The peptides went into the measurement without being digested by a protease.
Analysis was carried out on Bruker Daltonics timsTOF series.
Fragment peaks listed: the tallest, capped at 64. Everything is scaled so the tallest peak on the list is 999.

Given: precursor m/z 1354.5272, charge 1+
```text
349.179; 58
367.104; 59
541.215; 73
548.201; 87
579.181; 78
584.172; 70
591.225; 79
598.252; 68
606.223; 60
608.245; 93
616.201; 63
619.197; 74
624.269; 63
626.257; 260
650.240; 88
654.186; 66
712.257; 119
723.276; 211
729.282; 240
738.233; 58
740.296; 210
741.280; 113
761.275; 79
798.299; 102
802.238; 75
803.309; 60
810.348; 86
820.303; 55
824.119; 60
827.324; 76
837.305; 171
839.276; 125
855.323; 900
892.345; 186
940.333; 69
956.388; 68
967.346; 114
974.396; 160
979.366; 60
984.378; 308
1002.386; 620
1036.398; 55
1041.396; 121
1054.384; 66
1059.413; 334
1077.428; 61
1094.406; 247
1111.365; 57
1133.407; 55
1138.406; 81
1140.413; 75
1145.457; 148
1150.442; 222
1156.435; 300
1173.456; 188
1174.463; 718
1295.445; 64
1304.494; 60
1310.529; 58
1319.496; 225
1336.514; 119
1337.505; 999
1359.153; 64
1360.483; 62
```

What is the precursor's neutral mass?
1353.520 Da, where the mass equals 1 times (m/z − 1.00728).

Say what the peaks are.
{"729.282": "y(6)", "892.345": "y(7)", "1036.398": "y(9)", "1150.442": "y(11)", "626.257": "b(7)", "740.296": "b(8)", "855.323": "b(9)", "1002.386": "b(10)", "1059.413": "b(11)", "1173.456": "b(12)", "712.257": "y(6)-NH3", "1133.407": "y(11)-NH3", "608.245": "b(7)-H2O", "723.276": "b(8)-NH3", "984.378": "b(10)-H2O", "1041.396": "b(11)-H2O", "1156.435": "b(12)-NH3", "598.252": "a(7)", "827.324": "a(9)", "974.396": "a(10)", "1145.457": "a(12)", "1336.514": "prec-H2O", "1337.505": "prec-NH3"}

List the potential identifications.
FGGGGSYNDFGNY
Confidence: 99%
Lower-ranked matches: none close

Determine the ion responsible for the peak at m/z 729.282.
Identity of m/z 729.282: y(6) - the last 6 residues (NDFGNY), charge 1+.

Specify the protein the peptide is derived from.
Heterogeneous nuclear ribonucleoprotein A1 (HNRNPA1, P09651), residues 306 to 318 (not unique: other genes encoding it, 2).

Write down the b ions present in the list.
b7, b8, b9, b10, b11 and b12.